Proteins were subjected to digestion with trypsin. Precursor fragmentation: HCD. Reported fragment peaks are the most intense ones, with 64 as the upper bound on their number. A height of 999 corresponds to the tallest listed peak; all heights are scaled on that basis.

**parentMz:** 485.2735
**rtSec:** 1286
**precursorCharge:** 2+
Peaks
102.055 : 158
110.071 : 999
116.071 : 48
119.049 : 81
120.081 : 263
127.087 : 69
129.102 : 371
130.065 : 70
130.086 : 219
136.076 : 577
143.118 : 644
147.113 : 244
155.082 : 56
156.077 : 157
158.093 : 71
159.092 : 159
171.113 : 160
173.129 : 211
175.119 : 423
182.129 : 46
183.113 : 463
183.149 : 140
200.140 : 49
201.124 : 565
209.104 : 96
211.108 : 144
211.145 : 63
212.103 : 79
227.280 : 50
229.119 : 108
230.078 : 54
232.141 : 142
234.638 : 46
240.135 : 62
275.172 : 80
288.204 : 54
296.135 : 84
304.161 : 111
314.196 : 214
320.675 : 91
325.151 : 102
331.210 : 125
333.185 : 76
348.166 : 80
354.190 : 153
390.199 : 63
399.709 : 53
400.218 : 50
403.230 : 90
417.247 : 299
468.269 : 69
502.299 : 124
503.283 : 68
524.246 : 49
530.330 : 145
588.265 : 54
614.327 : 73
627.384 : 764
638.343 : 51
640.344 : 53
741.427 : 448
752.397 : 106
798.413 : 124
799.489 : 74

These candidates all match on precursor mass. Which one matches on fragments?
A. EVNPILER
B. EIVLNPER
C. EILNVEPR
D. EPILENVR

A (EVNPILER).

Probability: 99%
Explained peaks: {"175.119": "y1", "304.161": "y2", "417.247": "y3", "530.330": "y4", "627.384": "y5", "314.196": "y5^2", "741.427": "y6", "229.119": "b2", "158.093": "y1-NH3", "400.218": "y3-NH3", "211.108": "b2-H2O", "325.151": "b3-H2O", "102.055": "a1", "201.124": "a2"}